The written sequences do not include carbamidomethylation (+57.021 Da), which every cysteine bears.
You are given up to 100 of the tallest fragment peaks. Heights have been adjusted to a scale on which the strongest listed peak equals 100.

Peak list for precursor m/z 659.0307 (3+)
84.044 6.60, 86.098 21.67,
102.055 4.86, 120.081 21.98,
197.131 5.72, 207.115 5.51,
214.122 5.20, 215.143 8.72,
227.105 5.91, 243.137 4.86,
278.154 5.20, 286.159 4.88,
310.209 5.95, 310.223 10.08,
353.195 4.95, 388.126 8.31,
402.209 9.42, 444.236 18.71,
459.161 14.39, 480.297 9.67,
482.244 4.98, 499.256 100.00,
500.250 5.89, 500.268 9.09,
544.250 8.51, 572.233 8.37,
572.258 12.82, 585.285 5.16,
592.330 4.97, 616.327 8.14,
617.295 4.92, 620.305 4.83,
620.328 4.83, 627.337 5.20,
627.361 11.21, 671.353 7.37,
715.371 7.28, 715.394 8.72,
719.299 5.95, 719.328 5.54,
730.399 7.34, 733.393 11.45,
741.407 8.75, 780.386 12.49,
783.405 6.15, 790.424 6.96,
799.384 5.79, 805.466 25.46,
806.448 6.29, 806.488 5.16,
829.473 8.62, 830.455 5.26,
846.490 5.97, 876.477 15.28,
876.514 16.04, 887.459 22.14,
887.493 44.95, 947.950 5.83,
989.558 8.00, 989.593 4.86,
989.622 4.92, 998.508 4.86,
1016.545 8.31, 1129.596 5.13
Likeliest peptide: VNTFSALLLEPYKPPSAQ
Confidence in the match: 0.90
Also possible: nothing close
Modifications: none | Backbone bonds with an ion: 9 of 17 | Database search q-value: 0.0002 | Organism: Homo sapiens | Residues whose order the peaks leave open: V1-N2, T3-A6, L9-E10, P15-Q18
Labelled peaks:
84.044  E-H2O immonium
86.098  L/I immonium
102.055  E immonium
120.081  F immonium
214.122  b2
402.209  y4
444.236  y8++
499.256  y5
500.250  y9-NH3++
620.305  b6
627.337  y6
715.371  b7-H2O
730.399  b13-NH3++
733.393  b7
790.424  y7
846.490  b8
887.459  y8
998.508  y9-H2O
1129.596  y10

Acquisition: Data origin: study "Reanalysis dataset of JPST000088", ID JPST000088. Taxonomy: Homo sapiens. Digestion of the proteins employed trypsin. The instrument in this experiment was TripleTOF 5600.